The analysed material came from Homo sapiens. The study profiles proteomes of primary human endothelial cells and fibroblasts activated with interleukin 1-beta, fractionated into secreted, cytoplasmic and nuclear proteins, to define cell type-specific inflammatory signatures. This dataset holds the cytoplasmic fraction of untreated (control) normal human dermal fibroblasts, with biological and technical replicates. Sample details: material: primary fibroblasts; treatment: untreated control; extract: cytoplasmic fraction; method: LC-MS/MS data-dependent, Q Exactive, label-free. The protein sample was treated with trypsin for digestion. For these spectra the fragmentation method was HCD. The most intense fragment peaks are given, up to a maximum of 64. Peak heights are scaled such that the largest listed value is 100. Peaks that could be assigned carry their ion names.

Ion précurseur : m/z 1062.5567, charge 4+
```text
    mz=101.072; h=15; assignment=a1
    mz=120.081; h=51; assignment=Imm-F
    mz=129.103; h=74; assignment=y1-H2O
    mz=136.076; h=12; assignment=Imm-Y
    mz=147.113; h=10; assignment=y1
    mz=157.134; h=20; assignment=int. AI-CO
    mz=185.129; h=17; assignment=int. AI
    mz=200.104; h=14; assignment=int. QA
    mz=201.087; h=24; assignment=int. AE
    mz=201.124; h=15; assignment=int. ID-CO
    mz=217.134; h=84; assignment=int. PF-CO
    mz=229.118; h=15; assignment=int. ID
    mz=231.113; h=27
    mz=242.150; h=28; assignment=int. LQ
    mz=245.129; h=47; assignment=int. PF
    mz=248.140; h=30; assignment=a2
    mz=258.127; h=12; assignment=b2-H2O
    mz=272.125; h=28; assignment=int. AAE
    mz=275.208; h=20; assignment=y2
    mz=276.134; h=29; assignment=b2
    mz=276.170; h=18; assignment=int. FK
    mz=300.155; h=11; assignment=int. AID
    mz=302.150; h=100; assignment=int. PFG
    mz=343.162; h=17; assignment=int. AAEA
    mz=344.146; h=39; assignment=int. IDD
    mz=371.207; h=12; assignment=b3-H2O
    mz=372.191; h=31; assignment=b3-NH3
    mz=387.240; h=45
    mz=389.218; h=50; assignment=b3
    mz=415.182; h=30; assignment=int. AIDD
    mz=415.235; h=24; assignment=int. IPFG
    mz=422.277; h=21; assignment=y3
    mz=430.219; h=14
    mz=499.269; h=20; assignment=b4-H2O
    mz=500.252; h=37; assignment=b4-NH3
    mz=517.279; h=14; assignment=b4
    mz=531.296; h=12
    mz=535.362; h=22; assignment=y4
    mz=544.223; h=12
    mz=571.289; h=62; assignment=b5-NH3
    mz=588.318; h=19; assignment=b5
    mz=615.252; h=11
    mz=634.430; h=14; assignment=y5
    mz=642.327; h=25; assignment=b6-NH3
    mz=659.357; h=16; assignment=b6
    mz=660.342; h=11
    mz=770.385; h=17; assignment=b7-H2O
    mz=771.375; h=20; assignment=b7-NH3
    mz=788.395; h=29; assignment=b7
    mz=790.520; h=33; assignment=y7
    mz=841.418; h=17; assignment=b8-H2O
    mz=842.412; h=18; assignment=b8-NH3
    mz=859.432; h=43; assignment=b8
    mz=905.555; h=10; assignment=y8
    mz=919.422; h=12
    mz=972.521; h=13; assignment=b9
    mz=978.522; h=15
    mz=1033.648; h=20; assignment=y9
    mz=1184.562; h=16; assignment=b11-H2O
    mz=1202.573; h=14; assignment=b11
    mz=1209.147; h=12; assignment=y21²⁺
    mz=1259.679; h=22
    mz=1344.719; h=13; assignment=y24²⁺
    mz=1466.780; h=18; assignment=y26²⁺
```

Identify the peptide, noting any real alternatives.
QFLQAAEAIDDIPFGITSNSDVFSKYQLDKDGVVLFKK (firm, 99%)